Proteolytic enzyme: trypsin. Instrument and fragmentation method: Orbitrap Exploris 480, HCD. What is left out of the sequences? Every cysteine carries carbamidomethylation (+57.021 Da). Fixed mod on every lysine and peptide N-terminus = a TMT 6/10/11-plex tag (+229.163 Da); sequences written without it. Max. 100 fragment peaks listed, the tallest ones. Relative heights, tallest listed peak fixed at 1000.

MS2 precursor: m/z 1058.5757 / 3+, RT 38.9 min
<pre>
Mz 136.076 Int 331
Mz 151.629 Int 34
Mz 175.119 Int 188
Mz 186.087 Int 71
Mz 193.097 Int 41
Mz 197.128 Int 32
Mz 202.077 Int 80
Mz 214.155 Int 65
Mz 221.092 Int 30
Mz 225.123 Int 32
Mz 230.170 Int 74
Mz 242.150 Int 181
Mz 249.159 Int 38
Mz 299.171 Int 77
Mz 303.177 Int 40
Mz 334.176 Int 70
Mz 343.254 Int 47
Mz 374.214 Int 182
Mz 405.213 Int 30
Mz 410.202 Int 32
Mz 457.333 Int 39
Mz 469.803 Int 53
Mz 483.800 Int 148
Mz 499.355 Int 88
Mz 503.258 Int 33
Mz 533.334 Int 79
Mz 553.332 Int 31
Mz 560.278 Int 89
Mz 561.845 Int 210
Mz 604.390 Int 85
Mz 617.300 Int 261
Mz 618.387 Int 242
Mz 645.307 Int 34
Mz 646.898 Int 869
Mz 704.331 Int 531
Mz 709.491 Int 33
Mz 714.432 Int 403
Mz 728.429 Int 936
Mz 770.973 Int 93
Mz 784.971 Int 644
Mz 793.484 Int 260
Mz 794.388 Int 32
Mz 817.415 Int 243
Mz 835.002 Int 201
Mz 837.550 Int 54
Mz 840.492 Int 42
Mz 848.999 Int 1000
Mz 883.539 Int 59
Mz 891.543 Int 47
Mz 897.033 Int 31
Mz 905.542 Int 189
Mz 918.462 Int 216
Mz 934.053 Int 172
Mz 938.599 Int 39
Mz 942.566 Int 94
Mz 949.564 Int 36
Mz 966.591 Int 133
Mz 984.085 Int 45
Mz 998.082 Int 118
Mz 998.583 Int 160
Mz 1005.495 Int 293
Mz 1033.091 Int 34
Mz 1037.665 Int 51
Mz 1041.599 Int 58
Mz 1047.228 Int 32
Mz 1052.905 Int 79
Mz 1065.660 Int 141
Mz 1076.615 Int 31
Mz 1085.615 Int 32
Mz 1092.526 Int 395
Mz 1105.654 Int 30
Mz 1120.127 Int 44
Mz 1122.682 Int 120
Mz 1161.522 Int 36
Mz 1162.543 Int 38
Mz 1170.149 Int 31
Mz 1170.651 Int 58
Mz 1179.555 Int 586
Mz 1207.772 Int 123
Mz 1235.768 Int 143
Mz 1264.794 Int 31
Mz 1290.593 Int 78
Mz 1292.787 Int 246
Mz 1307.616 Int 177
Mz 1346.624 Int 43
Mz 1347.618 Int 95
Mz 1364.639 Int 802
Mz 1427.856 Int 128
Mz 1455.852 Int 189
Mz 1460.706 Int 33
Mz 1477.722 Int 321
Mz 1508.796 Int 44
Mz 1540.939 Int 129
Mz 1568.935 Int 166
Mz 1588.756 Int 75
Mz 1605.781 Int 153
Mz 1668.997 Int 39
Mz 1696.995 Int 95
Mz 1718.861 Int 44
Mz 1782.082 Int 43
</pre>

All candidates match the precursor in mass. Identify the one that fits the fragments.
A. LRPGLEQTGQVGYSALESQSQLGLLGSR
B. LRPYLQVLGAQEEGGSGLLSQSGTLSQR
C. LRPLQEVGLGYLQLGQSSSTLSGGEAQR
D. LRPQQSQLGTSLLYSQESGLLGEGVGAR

C
The matched b and y ions number 3 for A, 4 for B, 41 for C and 5 for D.

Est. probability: 0.99
Peaks accounted for: {"175.119": "y1", "303.177": "y2", "374.214": "y3", "503.258": "y4", "560.278": "y5", "617.300": "y6", "704.331": "y7", "817.415": "y8", "918.462": "y9", "1005.495": "y10", "1092.526": "y11", "1179.555": "y12", "1307.616": "y13", "1364.639": "y14", "1477.722": "y15", "1605.781": "y16", "1718.861": "y17", "343.254": "b1", "499.355": "b2", "709.491": "b4", "837.550": "b5", "966.591": "b6", "483.800": "b6²⁺", "1065.660": "b7", "533.334": "b7²⁺", "1122.682": "b8", "561.845": "b8²⁺", "1235.768": "b9", "618.387": "b9²⁺", "1292.787": "b10", "646.898": "b10²⁺", "1455.852": "b11", "728.429": "b11²⁺", "1568.935": "b12", "784.971": "b12²⁺", "1696.995": "b13", "848.999": "b13²⁺", "905.542": "b14²⁺", "934.053": "b15²⁺", "998.082": "b16²⁺", "1041.599": "b17²⁺", "1290.593": "y13-NH3", "645.307": "y13-H2O²⁺", "1346.624": "y14-H2O", "1347.618": "y14-NH3", "1460.706": "y15-NH3", "1588.756": "y16-NH3", "794.388": "y16-H2O²⁺", "949.564": "b6-NH3", "1105.654": "b8-NH3", "553.332": "b8-NH3²⁺", "840.492": "b13-NH3²⁺", "897.033": "b14-NH3²⁺", "1033.091": "b17-NH3²⁺", "1120.127": "b19-NH3²⁺", "1170.149": "b20-H2O²⁺", "1170.651": "b20-NH3²⁺", "938.599": "a6", "1037.665": "a7", "1207.772": "a9", "1264.794": "a10", "1427.856": "a11", "1540.939": "a12", "1668.997": "a13", "1052.905": "prec-NH3³⁺", "186.087": "internal GQ", "193.097": "internal GY-CO", "214.155": "internal LQ-CO", "221.092": "internal GY", "242.150": "internal LQ", "299.171": "internal QLG", "334.176": "internal LGY", "405.213": "internal YLQ", "136.076": "immonium Y", "230.170": "whole tag", "998.583": "b16²⁺ iso1"}